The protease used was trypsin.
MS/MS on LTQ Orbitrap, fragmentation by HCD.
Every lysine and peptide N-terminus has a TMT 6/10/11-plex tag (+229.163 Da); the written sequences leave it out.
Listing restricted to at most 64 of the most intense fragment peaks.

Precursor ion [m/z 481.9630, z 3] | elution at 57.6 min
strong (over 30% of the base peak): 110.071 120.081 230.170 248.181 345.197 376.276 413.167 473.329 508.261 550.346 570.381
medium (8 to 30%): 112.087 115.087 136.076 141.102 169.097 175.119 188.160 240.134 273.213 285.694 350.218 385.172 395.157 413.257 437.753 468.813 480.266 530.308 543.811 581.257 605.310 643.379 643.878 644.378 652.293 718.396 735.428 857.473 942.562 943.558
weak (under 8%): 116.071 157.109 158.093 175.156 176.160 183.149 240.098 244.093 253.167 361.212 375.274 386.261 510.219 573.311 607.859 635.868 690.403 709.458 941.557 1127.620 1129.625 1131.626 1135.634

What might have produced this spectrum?
DYPLRPPK (prob. 99%)

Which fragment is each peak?
376.276,y1
473.329,y2
570.381,y3
285.694,y3++
468.813,y6++
550.346,y7++
345.197,b1
508.261,b2
605.310,b3
718.396,b4
437.753,b5++
709.458,y4-NH3
857.473,b5-NH3
480.266,a2
690.403,a4
530.308,internal YPLR
112.087,immonium R-NH3
136.076,immonium Y
230.170,cleaved tag